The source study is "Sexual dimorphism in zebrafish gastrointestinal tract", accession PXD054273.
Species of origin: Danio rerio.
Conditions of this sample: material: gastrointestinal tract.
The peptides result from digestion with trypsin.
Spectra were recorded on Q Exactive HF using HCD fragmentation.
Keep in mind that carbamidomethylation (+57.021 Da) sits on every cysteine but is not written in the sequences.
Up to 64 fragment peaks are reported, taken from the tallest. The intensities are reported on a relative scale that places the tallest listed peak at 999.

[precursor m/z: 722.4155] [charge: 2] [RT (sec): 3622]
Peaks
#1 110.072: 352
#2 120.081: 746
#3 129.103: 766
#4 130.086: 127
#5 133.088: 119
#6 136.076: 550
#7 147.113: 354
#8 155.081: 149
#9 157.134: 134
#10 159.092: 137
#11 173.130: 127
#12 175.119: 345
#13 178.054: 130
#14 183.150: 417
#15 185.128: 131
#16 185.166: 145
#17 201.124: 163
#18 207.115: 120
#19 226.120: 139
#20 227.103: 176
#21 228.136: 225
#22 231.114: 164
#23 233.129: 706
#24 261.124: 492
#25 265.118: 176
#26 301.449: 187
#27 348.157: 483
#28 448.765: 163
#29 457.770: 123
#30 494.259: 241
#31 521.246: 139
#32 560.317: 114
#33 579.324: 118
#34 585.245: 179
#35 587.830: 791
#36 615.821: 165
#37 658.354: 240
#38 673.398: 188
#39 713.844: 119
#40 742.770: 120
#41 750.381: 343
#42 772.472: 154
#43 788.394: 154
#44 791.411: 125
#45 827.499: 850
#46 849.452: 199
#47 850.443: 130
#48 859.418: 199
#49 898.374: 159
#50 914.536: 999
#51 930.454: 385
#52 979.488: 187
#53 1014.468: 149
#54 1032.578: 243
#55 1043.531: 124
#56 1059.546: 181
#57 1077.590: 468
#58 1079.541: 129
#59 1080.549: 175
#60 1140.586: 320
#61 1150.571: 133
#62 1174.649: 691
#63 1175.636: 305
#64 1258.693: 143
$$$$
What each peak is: [(147.113, "y1 +K"), (827.499, "y8"), (914.536, "y9 +S"), (457.770, "y9^2+"), (1077.590, "y10 +Y"), (1174.649, "y11 +P"), (587.830, "y11^2+"), (130.086, "y1-17"), (448.765, "y9-18^2+"), (129.103, "a2"), (348.157, "PYS internal"), (136.076, "imm Y")]
Best match: VGLPYSPVQGVSIK
Assignment confidence: very likely, 90%
Formula: C67H110N16O19
Theoretical neutral mass: 1442.8133 Da
Intensity explained: 37%
Bond coverage: 5 of 13
Source protein: Zonadhesin, like isoform X1 (zanl, A0AC58FX22)
Location: 4120-4133
Neutral mass: 1442.816 Da
Residues the ladder does not order: V1-L3, P7-I13
Probably mixed in: GSGHM(+15.99)VPTDKPIAAFTMFSR/3 at m/z 722.69, with y1 175.119, b6 585.245, y7 859.418, b9 898.374, y8 930.454, y9 1043.531, y10 1140.586